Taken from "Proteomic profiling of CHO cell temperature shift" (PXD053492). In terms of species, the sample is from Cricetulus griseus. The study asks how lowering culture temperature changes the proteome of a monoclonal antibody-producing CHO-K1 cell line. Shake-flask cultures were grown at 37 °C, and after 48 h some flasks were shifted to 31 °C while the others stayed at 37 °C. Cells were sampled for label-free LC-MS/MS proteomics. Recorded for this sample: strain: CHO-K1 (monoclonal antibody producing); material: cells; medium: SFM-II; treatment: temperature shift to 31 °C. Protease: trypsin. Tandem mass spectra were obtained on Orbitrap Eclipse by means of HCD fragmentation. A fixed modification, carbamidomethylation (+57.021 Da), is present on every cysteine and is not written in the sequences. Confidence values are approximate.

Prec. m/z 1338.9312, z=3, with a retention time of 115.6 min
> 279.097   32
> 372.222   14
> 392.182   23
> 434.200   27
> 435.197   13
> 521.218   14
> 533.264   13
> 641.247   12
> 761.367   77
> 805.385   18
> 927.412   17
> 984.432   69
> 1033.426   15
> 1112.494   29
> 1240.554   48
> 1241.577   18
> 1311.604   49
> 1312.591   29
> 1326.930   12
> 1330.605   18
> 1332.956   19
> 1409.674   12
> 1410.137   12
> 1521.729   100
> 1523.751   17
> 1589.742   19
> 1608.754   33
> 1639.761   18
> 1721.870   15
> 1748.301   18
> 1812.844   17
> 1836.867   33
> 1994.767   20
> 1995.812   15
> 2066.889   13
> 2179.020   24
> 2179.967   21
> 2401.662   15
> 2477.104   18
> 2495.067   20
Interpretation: DYLESETCSLSSEQHDIAIDLSPLAQQGGSSYVSDGR, probability 90%
Formula: C167H260N46O67S
Cleavages seen: 16 of 36
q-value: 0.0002
Order taken from the database: D1-Y2, S5-E6, T7-A18, P23-L24, G29-Y32, S34-R37
Explained peaks:
ion	m/z
y4	434.200
y5	533.264
y9	927.412
y10	984.432
y11	1112.494
y12	1240.554
y13	1311.604
y15	1521.729
y15++	761.367
y16	1608.754
y17	1721.870
y18	1836.867
y31++	1639.761
b2	279.097
b3	392.182
b4	521.218
b18++	1033.426
parent-H2O+++	1332.956